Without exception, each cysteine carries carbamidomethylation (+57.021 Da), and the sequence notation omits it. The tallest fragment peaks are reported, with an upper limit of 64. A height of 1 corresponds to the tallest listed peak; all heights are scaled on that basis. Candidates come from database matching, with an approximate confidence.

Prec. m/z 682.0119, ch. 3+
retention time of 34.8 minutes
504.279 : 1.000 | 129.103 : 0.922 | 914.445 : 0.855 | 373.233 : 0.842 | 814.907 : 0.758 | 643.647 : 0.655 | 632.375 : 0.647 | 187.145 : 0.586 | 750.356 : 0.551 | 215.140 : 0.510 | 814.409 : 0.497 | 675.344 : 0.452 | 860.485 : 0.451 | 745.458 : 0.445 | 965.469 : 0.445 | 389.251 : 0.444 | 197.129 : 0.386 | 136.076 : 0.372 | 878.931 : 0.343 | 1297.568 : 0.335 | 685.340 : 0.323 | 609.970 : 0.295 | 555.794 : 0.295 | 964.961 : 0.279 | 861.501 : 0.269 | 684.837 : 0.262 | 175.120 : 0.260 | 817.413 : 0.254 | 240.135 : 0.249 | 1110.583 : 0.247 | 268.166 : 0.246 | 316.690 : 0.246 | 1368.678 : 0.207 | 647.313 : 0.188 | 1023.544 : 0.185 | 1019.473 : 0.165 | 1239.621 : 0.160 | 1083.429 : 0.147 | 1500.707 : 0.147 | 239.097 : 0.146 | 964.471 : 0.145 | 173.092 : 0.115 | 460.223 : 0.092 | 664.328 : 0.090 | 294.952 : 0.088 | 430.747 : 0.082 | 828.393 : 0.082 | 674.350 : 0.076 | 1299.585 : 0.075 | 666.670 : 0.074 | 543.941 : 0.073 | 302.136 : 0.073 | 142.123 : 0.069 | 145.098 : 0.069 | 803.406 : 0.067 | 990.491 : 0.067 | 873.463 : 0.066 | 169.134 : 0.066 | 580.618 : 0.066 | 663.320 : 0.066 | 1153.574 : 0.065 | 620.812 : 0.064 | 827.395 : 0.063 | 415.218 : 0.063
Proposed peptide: PRFKM[Oxidation]EESYDLKDTLR, secure, 98%
Formula: C89H142N24O29S
Theoretical neutral mass: 2043.0095 Da
Mass error: +2.1 ppm
Explained intensity: 39%
Cleavages seen: 10 of 15
Source protein: Serpin B4 (SERPINB4, P48594)
Location: 285-300
Taxon: Homo sapiens
Observed mass: 2043.014 Da
Order not shown by the fragments: P1-M5, T14-L15
Interpreted peaks: 175.120 -> y1 | 389.251 -> y3 | 504.279 -> y4 | 632.375 -> y5 | 316.690 -> y5²⁺ | 745.458 -> y6 | 373.233 -> y6²⁺ | 860.485 -> y7 | 430.747 -> y7²⁺ | 1023.544 -> y8 | 1110.583 -> y9 | 555.794 -> y9²⁺ | 1239.621 -> y10 | 1368.678 -> y11 | 684.837 -> y11²⁺ | 828.393 -> b13²⁺ | 965.469 -> y15-NH3²⁺ | 136.076 -> Imm-Y | 685.340 -> y11²⁺ isotope

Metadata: Sample: Homo sapiens. Method used for fragmentation: HCD.